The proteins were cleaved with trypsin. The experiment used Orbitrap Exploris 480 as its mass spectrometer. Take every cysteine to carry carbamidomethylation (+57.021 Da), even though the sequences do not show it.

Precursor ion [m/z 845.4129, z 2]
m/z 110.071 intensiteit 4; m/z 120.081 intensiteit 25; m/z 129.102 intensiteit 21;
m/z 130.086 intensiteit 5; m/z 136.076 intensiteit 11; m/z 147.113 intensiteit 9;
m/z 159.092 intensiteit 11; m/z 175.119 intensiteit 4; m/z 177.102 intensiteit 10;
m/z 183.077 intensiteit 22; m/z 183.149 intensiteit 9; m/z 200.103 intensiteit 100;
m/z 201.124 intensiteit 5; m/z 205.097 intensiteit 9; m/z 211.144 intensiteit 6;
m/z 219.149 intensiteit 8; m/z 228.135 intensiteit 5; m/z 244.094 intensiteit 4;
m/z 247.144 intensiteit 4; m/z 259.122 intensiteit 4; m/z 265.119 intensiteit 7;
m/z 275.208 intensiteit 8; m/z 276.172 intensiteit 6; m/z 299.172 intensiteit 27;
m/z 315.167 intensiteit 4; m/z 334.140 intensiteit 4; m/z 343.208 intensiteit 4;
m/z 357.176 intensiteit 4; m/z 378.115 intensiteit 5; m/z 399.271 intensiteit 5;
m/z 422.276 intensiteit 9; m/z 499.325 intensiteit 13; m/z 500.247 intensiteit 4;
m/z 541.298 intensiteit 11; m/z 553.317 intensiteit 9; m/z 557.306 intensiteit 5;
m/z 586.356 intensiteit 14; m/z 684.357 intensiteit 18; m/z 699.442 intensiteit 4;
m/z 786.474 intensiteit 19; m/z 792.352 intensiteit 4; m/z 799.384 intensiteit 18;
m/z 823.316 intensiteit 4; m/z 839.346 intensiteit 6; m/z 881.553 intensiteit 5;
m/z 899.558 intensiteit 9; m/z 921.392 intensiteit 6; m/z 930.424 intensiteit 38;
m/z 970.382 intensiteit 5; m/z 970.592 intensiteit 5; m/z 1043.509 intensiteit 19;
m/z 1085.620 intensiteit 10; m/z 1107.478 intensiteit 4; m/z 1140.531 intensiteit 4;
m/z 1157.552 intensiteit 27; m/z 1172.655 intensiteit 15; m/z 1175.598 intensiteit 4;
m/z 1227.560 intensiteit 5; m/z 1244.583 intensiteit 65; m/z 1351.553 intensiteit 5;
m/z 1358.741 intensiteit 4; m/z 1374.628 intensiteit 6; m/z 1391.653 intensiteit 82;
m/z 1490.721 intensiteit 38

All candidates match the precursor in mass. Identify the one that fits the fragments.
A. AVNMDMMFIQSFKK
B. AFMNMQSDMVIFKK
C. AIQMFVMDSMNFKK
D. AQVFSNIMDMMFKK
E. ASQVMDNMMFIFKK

The answer is D. Match counts for b and y ions: 3 for A, 3 for B, 3 for C, 14 for D and 3 for E.

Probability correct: 99%
Labelled peaks: 147.11 y1 | 275.21 y2 | 422.28 y3 | 553.32 y4 | 684.36 y5 | 799.38 y6 | 930.42 y7 | 1043.51 y8 | 1157.55 y9 | 1244.58 y10 | 1391.65 y11 | 1490.72 y12 | 200.10 b2 | 299.17 b3 | 129.10 y1-18 | 130.09 y1-17 | 1140.53 y9-17 | 1227.56 y10-17 | 1374.63 y11-17 | 183.08 b2-17 | 219.15 VF-28 internal | 228.14 QV internal | 247.14 VF internal | 276.17 FK internal | 315.17 SNI internal | 378.12 MDM internal | 120.08 immonium F